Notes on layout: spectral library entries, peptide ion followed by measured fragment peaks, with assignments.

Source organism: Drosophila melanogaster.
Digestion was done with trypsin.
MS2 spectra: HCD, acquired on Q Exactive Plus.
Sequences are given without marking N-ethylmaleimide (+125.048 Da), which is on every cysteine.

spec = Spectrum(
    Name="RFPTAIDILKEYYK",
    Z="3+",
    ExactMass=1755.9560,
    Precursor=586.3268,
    peakList={801.426: (100, "b7"), 573.315: (80, "b5"), 129.103: (71, "y1-H2O"), 136.076: (53, "immonium Y"), 730.376: (45, "y5"), 147.113: (39, "y1"), 843.463: (39, "y6"), 175.119: 33, 195.113: 32, 130.086: (31, "y1-NH3"), 914.509: (27, "b8"), 1071.572: (26, "y8"), 128.107: 25, 660.387: 25, 143.118: 24, 887.519: 23, 199.181: (21, "internal IL-CO"), 580.653: (20, "precursor-NH3+++"), 602.283: (20, "y4"), 1027.599: (19, "b9"), 580.318: (17, "precursor-H2O+++"), 478.777: (16, "y7++"), 616.370: 16, 173.129: 15, 548.322: 14, 502.276: (14, "b4"), 185.165: 14, 197.129: 14, 227.175: (14, "internal IL"), 310.176: (14, "y2"), 686.400: (12, "b6"), 473.240: (12, "y3"), 215.139: 12, 642.869: (12, "b11++"), 956.546: (12, "y7"), 876.501: 12, 229.118: (12, "internal ID"), 223.108: 12, 584.271: (11, "y4-H2O"), 171.113: 11, 201.124: (11, "internal ID-CO"), 545.320: (10, "a5"), 484.267: (10, "b4-H2O"), 536.289: (10, "y8++"), 422.235: (10, "y6++"), 724.402: (10, "b12++"), 284.160: 10, 985.620: 9, 365.692: (9, "y5++"), 169.134: 9, 266.150: 9, 529.289: 9, 547.302: 9, 592.832: (9, "y9++"), 278.155: (8, "b5-H2O++"), 155.118: 8, 244.165: 8, 308.196: 8, 421.208: (7, "internal KEY"), 816.486: 7, 243.134: 7, 224.201: 7, 294.181: 7, 658.406: (7, "a6")}
)
Estimated confidence: confident

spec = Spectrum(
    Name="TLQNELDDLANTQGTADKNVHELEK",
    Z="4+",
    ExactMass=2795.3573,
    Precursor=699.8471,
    peakList={842.419: (100, "y15++"), 877.938: (100, "y16++"), 670.844: (64, "y12++"), 929.421: (59, "b8"), 1049.506: (59, "y19++"), 785.398: (53, "y14++"), 869.427: (44, "y16-NH3++"), 215.139: (36, "b2"), 833.906: (36, "y15-NH3++"), 200.140: 34, 726.363: (34, "y13-NH3++"), 948.010: 33, 734.874: (31, "y13++"), 934.481: (24, "y17++"), 991.994: (23, "y18++"), 586.283: (23, "b5"), 809.397: 22, 1106.047: (21, "y20++"), 833.414: (21, "y15-H2O++"), 244.093: (21, "internal NE"), 355.125: 20, 855.413: 19, 1040.999: (18, "y19-NH3++"), 1107.568: 18, 201.123: (18, "internal LD-CO"), 771.876: 16, 216.098: (16, "internal NT"), 868.936: (15, "y16-H2O++"), 389.239: (15, "y3"), 849.736: 15, 226.083: (15, "internal NE-H2O"), 344.144: (14, "internal LDD"), 555.945: 14, 655.342: (13, "y5"), 372.151: (13, "internal QNE"), 828.430: 13, 1340.680: (13, "y12"), 343.198: (12, "b3"), 693.043: 12, 199.181: 12, 1170.589: 12, 989.491: 12, 243.109: (12, "internal QN"), 1040.501: (11, "y19-H2O++"), 637.807: 11, 295.078: 10, 983.484: (10, "y18-NH3++"), 231.062: (10, "internal DD"), 776.390: (10, "y14-H2O++"), 868.454: (9, "y7"), 1036.520: 9, 579.955: 9, 661.838: (9, "y12-H2O++"), 562.282: 9, 498.778: (9, "y8++"), 996.546: (9, "y8"), 769.367: 9, 229.118: (9, "internal LD"), 891.470: 9, 725.869: (9, "y13-H2O++"), 1146.547: 9, 440.213: (8, "b4-NH3"), 357.178: (8, "internal NEL"), 669.325: 8}
)
Estimated confidence: confident

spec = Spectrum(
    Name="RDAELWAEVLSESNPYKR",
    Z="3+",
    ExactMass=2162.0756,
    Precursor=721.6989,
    peakList={971.457: (100, "b8"), 851.928: 89, 980.480: (86, "y8"), 1093.565: (51, "y9"), 1070.526: (48, "b9"), 801.404: 34, 842.415: (33, "b7"), 771.379: (32, "b6"), 764.404: (29, "y6"), 893.448: (29, "y7"), 563.331: (25, "y4"), 965.984: 24, 421.712: (24, "b7++"), 585.300: (21, "b5"), 490.744: (21, "y8++"), 486.233: (20, "b8++"), 535.768: (19, "b9++"), 159.092: (18, "immonium W"), 201.124: (18, "internal LS"), 915.528: 17, 743.891: 17, 175.119: (17, "y1"), 386.193: (17, "b6++"), 413.203: (17, "b7-NH3++"), 328.114: 16, 837.458: 14, 547.285: (14, "y9++"), 715.695: (14, "precursor-H2O+++"), 677.374: (13, "y5"), 1183.613: (13, "b10"), 1129.618: 13, 195.077: 12, 201.087: (12, "internal AE"), 218.150: 11, 807.891: 11, 185.093: 11, 908.469: 10, 679.370: 10, 213.087: 10, 461.151: 9, 802.437: 9, 217.082: (9, "internal SE"), 346.125: 9, 950.542: 9, 1192.630: (9, "y10"), 1042.531: (8, "a9"), 382.705: (8, "y6++"), 199.180: 8, 596.820: (8, "y10++"), 200.139: 7, 963.457: (7, "y8-NH3"), 231.097: 7, 387.166: (7, "internal WAE"), 1014.595: 7, 1321.675: (7, "y11"), 857.454: 6, 229.118: (6, "internal EV"), 542.246: 6, 475.775: 6, 689.261: 6, 713.358: 5, 913.997: 5, 203.103: 5, 185.165: 5}
)
Estimated confidence: confident